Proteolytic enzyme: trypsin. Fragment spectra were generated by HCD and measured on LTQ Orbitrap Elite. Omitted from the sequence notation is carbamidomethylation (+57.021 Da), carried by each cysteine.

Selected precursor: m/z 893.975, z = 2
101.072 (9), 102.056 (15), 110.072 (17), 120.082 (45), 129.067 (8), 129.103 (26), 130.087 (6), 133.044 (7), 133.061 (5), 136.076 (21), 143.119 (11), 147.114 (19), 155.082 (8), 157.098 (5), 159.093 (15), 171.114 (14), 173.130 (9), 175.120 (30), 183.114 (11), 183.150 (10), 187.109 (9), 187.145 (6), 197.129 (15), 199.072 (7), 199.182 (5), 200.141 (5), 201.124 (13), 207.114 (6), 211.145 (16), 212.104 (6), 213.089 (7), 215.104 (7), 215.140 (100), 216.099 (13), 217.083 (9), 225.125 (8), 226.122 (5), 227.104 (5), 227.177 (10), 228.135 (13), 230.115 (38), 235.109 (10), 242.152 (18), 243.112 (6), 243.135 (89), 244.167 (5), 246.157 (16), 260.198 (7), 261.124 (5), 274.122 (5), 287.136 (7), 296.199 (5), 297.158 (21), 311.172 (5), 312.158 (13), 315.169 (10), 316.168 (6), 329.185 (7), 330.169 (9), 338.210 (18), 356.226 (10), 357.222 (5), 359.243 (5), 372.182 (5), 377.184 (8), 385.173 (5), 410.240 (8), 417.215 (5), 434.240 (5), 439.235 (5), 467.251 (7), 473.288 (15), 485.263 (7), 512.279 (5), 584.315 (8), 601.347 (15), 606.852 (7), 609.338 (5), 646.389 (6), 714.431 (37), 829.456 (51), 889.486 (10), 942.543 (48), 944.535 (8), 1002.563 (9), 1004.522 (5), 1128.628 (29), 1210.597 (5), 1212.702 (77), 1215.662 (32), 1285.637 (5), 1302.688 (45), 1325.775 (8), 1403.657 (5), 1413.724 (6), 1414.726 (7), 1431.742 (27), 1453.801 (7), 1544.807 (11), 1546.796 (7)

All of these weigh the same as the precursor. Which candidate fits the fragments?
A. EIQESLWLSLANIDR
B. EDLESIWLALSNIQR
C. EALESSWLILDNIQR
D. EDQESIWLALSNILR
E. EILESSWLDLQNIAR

Choice E, EILESSWLDLQNIAR. Matched fragment ions of the b and y series: 4 for A, 2 for B, 2 for C, 2 for D and 15 for E.

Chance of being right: 99%
Assigned peaks: 215.14 [a2], 243.14 [b2], 829.46 [y7], 942.54 [y8], 1302.69 [y11], 714.43 [y6], 1215.66 [y10], 175.12 [y1], 1128.63 [y9], 1431.74 [y12], 338.21 [b3-H2O], 242.15 [LQ internal], 246.16 [y2], 159.09 [imm. W], 102.06 [a1], 601.35 [y5], 473.29 [y4], 228.14 [NI internal], 312.16 [LES-H2O internal], 1544.81 [y13], 227.18 [IL internal], 356.23 [b3], 330.17 [LES internal], 101.07 [imm. Q], 217.08 [ES internal], 225.13 [b2-H2O], 584.32 [y5-NH3], 199.07 [ES-H2O internal], 485.26 [b4], 1414.73 [y12-NH3], 467.25 [b4-H2O], 1413.72 [y12-H2O], 243.11 [QN internal], 199.18 [IL-CO internal], 274.12 [SW internal], 200.14 [NI-CO internal], 359.24 [y3]